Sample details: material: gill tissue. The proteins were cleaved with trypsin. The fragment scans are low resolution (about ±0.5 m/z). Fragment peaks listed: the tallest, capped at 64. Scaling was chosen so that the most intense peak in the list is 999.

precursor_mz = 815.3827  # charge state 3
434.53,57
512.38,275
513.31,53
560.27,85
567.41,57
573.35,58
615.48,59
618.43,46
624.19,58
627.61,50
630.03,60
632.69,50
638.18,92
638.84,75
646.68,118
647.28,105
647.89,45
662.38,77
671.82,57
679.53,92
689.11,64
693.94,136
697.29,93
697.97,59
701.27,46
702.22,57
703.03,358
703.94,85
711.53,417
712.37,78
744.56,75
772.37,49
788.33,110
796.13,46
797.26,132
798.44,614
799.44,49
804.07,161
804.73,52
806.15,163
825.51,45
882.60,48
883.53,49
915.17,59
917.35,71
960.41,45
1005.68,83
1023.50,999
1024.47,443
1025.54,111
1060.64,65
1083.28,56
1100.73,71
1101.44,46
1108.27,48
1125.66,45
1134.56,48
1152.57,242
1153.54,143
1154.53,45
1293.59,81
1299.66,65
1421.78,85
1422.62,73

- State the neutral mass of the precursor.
  2443.126 Da; that is (m/z − 1.00728) times 3.

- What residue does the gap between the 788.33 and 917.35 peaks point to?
  Peak-to-peak difference 129.02; matches glutamate (E), residue mass 129.04.

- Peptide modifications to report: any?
  Yes, specifically oxidation on M3.

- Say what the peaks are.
    662.38 y6
  825.51 y7 +Y
  1023.50 y9 +PT
  512.38 y9^2
  1152.57 y10 +E
  1299.66 y11 +F
  1101.44 y19^2
  560.27 b5
  788.33 b7 +DI
  917.35 b8 +E
  573.35 b10^2 +NN
  646.68 b11^2 +F
  1421.78 b12 +E
  711.53 b12^2
  1134.56 y10-18
  1024.47 y9 iso1
  1153.54 y10 iso1
  1422.62 b12 iso1

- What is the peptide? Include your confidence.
  KNM[Oxidation]GIDIENNFEPTYEVTADK
Confidence: near certain
Other candidates: none

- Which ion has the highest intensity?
  Identity of m/z 1023.50: y9 - the last 9 residues (PTYEVTADK), charge 1+.

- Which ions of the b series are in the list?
  b5, b7, b8, b10, b11 and b12.

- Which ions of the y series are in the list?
  y6, y7, y9, y10, y11 and y19.

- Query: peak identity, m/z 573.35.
  The m/z 573.35 peak is b10^2, meaning the first 10 residues (KNMGIDIENN), charge 2+.